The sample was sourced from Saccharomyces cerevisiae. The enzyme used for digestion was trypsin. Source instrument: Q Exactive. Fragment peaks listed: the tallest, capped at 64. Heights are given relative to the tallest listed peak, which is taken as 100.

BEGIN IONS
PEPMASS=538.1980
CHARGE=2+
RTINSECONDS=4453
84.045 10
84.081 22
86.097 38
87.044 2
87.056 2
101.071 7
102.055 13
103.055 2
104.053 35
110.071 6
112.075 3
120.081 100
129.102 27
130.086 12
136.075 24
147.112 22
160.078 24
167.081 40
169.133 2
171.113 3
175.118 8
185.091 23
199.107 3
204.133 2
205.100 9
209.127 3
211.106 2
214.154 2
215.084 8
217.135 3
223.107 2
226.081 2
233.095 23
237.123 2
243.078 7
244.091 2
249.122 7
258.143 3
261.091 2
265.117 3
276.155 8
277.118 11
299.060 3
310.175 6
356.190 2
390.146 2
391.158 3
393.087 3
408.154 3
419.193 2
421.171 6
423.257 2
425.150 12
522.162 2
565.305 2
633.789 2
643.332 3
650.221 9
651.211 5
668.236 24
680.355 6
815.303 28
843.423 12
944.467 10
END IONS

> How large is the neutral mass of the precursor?
Neutral mass = 2 × (m/z − 1.00728) = 1074.381 Da.

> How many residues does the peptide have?
8 residues long.

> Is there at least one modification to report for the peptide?
Yes. Reportable: methylthio (MMTS) blocking on C6.

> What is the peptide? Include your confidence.
1. EMFENC[+45.9877]EK (confidence 99%)

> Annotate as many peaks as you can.
84.045 imm(E-H2O); 84.081 imm(K-NH3); 87.056 imm(N); 102.055 a1; 104.053 imm(M); 120.081 imm(F); 129.102 y1-H2O; 130.086 y1-NH3; 147.112 y1; 226.081 internal-EN-H2O; 233.095 a2; 243.078 b2-H2O; 244.091 internal-EN; 249.122 internal-FE-CO; 258.143 y2-H2O; 261.091 b2; 276.155 y2; 277.118 internal-FE; 390.146 b3-H2O; 391.158 internal-FEN; 393.087 internal-ENC[+45.9877]; 408.154 b3; 425.150 y3; 522.162 y4-NH3; 650.221 y5-H2O; 651.211 y5-NH3; 668.236 y5; 815.303 y6
Apparently also in the isolation window: MTYEQLYK [z=2] - 310.175 y2; 423.257 y3; 680.355 y5; 843.423 y6; 944.467 y7